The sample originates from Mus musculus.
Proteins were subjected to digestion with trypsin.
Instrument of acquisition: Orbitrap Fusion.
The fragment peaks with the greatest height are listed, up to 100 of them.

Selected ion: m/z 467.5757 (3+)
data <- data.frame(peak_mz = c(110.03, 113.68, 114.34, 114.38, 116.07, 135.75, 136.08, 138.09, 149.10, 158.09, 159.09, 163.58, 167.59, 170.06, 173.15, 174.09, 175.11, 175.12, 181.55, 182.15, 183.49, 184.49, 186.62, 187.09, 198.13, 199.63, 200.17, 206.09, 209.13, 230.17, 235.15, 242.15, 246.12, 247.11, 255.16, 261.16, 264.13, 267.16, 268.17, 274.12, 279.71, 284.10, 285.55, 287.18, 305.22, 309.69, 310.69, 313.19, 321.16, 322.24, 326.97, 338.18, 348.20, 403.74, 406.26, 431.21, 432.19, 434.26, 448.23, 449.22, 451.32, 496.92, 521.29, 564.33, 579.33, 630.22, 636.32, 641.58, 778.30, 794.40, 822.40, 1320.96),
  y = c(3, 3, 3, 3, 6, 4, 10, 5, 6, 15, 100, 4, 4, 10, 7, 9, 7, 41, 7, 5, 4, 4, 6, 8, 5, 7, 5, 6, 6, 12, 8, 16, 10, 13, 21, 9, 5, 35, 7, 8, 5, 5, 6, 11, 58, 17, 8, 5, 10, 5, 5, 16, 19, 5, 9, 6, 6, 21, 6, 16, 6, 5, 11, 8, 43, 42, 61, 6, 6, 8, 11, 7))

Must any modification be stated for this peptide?
Yes, specifically a TMTpro tag on the N-terminus.

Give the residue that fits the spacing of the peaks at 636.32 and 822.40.
Subtraction gives 186.08, which matches the residue mass of tryptophan (W) (186.08).

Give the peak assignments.
ion	m/z
imm. Y	136.08
y_1-NH3	158.09
imm. W	159.09
y_1	175.12
int. LQ	242.15
intact tag	305.22
y_2-NH3	321.16
y_2	338.18
a_1	406.26
b_1	434.26
y_3-H2O	448.23
y_3-NH3	449.22
b_2	521.29
y_4	579.33
b_3	636.32
a_4	794.40
b_4	822.40

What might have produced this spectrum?
(+304.21)-ESDWLQYR
Certainty: high, 99%